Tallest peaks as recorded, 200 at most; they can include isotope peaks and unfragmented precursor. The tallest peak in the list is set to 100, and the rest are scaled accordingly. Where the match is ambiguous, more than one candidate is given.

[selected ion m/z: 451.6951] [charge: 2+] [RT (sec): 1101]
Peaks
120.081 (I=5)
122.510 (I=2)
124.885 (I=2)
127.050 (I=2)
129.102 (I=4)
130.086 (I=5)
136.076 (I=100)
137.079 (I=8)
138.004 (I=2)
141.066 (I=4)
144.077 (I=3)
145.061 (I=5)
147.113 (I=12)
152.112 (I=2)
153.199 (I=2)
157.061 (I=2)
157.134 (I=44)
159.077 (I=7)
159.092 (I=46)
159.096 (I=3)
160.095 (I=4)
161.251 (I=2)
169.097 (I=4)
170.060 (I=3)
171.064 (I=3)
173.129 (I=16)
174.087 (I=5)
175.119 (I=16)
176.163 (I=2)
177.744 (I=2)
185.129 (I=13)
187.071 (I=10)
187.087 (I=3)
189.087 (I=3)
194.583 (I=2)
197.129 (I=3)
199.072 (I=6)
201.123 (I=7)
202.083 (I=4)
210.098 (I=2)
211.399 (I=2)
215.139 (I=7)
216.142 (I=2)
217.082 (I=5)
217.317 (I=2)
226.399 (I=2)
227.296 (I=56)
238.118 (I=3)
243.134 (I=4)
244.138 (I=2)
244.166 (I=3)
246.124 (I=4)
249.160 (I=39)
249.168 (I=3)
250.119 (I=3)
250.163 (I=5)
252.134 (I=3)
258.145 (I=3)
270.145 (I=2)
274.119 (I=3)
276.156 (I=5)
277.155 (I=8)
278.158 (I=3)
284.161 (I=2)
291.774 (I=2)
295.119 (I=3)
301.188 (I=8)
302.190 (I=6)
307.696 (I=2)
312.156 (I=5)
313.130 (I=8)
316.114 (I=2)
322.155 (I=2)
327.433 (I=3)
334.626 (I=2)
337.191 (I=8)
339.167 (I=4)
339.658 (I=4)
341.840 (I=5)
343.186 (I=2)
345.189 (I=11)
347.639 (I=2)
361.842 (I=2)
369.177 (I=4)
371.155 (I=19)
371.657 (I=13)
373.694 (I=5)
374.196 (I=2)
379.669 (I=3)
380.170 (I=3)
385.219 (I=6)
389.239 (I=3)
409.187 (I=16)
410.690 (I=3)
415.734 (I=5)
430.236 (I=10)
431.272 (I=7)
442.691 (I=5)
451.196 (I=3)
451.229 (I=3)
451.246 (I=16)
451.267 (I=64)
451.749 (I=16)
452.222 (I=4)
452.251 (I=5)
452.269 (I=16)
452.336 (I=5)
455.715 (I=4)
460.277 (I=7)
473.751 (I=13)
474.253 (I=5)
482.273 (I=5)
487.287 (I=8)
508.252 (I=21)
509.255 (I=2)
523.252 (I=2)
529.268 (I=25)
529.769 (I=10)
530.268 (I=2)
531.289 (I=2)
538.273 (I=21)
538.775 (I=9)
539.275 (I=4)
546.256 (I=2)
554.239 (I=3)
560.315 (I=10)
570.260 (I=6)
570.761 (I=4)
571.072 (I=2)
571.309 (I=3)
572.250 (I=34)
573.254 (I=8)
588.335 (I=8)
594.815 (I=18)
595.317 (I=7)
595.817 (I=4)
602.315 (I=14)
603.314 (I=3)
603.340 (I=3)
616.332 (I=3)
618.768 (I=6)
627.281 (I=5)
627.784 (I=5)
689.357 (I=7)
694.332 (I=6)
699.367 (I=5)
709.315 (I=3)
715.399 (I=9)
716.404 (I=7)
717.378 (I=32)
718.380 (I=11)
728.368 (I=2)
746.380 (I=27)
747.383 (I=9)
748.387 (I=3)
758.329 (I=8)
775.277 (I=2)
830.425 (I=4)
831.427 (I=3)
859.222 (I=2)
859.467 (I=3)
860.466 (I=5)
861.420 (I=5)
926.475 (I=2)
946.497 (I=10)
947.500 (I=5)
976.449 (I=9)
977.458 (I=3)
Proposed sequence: GSWYSM(+15.99)R - 0.95
Modifications: oxidation on M6 | Chemical formula: C39H55N11O12S | Theoretical neutral mass: 901.3752 Da | Intensity explained: 26% | Protein match: Fibrinogen beta chain (FGB, P02675) | Location: 472-478 | Species: Homo sapiens | Observed mass: 901.376 Da | Residues whose order the peaks leave open: G1-S2
Peaks accounted for: 136.076: imm(Y), 159.092: imm(W), 572.250: y4, 508.252: y4-CH4SO, 371.155: y5-NH3²⁺, 409.187: y3, 175.119: y1, 371.657: y5-NH3²⁺ iso1, 345.189: y3-CH4SO, 758.329: y5, 313.130: b3-H2O, 137.079: imm(Y) iso1, 573.254: y4 iso1, 694.332: y5-CH4SO, 442.691: parent-H2O²⁺, 145.061: b2, 160.095: imm(W) iso1, 379.669: y5²⁺, 380.170: y5²⁺ iso1, 554.239: y4-H2O, 509.255: y4-CH4SO iso1, 322.155: y2, 127.050: b2-H2O
Apparently also in the isolation window: YLESLGEEQRK [z=3] - 147.113: y1, 277.155: b2, 431.272: y3, 560.315: y4, 689.357: y5, 746.380: y6, 859.467: y7, 946.497: y8

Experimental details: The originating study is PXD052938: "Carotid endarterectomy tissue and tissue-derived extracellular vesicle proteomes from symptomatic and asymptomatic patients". In terms of species, the sample is from Homo sapiens. The digest was prepared with trypsin. Fragmentation was carried out by HCD, with Orbitrap Exploris 480 as the instrument.